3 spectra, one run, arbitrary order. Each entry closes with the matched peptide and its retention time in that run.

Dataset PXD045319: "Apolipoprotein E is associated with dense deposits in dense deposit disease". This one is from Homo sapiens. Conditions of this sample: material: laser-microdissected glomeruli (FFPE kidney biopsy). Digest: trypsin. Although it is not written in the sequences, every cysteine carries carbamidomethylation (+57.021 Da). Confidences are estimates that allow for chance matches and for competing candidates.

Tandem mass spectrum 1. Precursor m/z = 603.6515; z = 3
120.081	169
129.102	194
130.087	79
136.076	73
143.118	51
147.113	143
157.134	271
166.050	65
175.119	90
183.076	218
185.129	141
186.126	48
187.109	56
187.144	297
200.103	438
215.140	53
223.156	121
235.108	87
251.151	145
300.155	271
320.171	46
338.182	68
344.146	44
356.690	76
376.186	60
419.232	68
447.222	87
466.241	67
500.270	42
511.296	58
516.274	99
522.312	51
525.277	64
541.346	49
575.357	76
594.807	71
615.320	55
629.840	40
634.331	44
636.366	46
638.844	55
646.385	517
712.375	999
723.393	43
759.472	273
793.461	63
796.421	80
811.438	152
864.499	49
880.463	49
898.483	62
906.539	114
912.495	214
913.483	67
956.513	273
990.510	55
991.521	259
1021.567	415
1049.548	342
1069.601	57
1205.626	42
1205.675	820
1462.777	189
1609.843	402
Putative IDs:
* AQFSVAGVHTVPGSPQAR (99%)
Fragment ions:
F immonium 120.081
y1 175.119
b2-NH3 183.076
b2 200.103
int. VHT-H2O 320.171
int. VHT 338.182
y7 2+ 356.690
y10-H2O 2+ 516.274
y10 2+ 525.277
y12-NH3 2+ 594.807
y6 615.320
y13-H2O 2+ 629.840
y13 2+ 638.844
y7 712.375
y16-H2O 2+ 796.421
y8 811.438
y9 912.495
y10 1049.548
y15 1462.777
y16 1609.843
Eluted at 33.2 min

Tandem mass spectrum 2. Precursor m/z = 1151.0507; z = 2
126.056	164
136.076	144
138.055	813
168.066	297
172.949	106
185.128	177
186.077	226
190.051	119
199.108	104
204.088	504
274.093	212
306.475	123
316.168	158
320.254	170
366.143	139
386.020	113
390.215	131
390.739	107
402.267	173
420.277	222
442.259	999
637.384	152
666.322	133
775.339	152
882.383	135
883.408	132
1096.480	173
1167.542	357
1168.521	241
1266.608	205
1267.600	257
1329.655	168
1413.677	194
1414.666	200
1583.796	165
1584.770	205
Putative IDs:
* ALMLCEGLFVADVTDFEGWK (99%)
Fragment ions:
b2 185.128
b3 316.168
y3 390.215
y5 666.322
b7 775.339
y7 882.383
y9 1096.480
y10 1167.542
y11 1266.608
y12 1413.677
y14 1583.796
Eluted at 89.7 min

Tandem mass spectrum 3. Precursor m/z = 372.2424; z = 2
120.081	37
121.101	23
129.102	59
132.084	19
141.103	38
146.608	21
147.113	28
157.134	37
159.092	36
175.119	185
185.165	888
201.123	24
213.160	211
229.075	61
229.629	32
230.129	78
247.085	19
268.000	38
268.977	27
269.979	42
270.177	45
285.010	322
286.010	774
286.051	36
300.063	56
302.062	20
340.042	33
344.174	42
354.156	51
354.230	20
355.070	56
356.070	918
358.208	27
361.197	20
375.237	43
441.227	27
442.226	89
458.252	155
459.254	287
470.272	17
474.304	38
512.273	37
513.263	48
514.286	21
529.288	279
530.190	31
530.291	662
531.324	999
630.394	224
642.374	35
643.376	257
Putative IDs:
* LVGVSLR (99%)
Fragment ions:
y1 175.119
a2 185.165
b2 213.160
y3-NH3 358.208
y3 375.237
y4 474.304
y5 531.324
y6 630.394
Eluted at 31.4 min